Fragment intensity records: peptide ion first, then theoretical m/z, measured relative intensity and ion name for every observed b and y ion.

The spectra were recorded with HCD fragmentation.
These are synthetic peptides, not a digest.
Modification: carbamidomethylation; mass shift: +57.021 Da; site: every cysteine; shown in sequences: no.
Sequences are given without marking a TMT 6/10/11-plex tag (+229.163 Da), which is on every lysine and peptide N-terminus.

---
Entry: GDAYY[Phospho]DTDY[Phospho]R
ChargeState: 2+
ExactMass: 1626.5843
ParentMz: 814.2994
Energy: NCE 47
mzs: [175.119,287.192,402.219,418.149,473.256,533.176,634.223,636.319,749.250,879.349,994.376,1226.380]
intensities: [38,9,61,100,28,4,13,26,2,3,5,1]
ann: ["y1","b1","b2","y2","b3","y3","y4","b4","y5","b5","b6","y8"]

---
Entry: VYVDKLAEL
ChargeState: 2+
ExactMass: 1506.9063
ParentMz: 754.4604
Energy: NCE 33
mzs: [329.239,492.302,532.331,588.873,591.370,624.392,688.913,706.397,802.524,917.551,1016.619,1179.682]
intensities: [57,21,27,48,13,68,100,49,36,11,9,26]
ann: ["b1","b2","b5²⁺","b6²⁺","b3","b7²⁺","b8²⁺","b4","y5","y6","y7","y8"]

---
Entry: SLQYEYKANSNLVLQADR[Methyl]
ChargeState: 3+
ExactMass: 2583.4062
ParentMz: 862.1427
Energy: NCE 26
mzs: [189.135,317.202,375.199,430.286,558.345,616.341,685.890,715.410,721.408,778.430,786.457,821.946,828.494,850.451,867.989,878.967,932.510,935.509,985.043,1029.569,1041.585,1078.071,1105.615,1134.613,1143.612,1198.647,1214.649]
intensities: [100,13,4,11,11,7,32,7,26,15,9,8,4,17,25,12,7,19,21,6,10,4,5,8,6,40,44]
ann: ["y1","b1","y3","b2","b3","y5","b7²⁺","y6","b4","b9²⁺","y12²⁺","b10²⁺","y7","b5","y13²⁺","b11²⁺","y14²⁺","b12²⁺","b13²⁺","y9","b14²⁺","y16²⁺","b15²⁺","y17²⁺","y10","b17²⁺","y11"]

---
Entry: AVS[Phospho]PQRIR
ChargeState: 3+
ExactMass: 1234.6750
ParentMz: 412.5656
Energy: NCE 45
mzs: [175.119,222.656,286.685,288.203,301.207,335.211,400.276,444.304,572.363,669.415]
intensities: [79,3,2,26,100,30,30,2,3,3]
ann: ["y1","y3²⁺","y4²⁺","y2","b1","y5²⁺","b2","y3","y4","y5"]

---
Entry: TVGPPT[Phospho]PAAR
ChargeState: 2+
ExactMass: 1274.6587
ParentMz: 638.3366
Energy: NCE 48
mzs: [175.119,246.156,317.193,331.218,414.246,430.286,487.308,584.361]
intensities: [69,11,3,80,86,28,100,10]
ann: ["y1","y2","y3","b1","y4","b2","b3","b4"]

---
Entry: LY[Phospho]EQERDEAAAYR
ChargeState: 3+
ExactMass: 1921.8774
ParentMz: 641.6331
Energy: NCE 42
mzs: [175.119,338.182,343.254,409.219,476.236,480.257,540.757,551.294,564.768,586.284,604.786,622.281,669.308,680.336,686.803,715.327,722.321,757.840,790.823,793.358,795.363,843.385,874.890,972.428]
intensities: [100,15,28,18,20,23,7,43,11,34,16,17,3,44,27,28,32,32,5,17,28,34,13,10]
ann: ["y1","y2","b1","y3","y8²⁺","y4","y9²⁺","y5","b6²⁺","b2","y10²⁺","b7²⁺","y11²⁺","y6","b8²⁺","b3","b9²⁺","b10²⁺","y12²⁺","b11²⁺","y7","b4","b12²⁺","b5"]

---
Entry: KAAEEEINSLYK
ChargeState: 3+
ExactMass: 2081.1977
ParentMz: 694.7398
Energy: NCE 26
mzs: [329.736,365.255,376.276,427.253,429.776,494.297,539.339,558.819,615.361,652.423,672.382,715.898,739.455,772.440,853.498,853.972,966.582,1095.625,1116.630,1224.667,1229.714]
intensities: [5,8,35,3,11,23,89,76,100,29,92,79,42,62,61,22,10,5,11,6,8]
ann: ["b2²⁺","b3²⁺","y1","y5²⁺","b4²⁺","b5²⁺","y2","b6²⁺","b7²⁺","y3","b8²⁺","b9²⁺","y4","b10²⁺","y5","b11²⁺","y6","y7","b6","y8","b7"]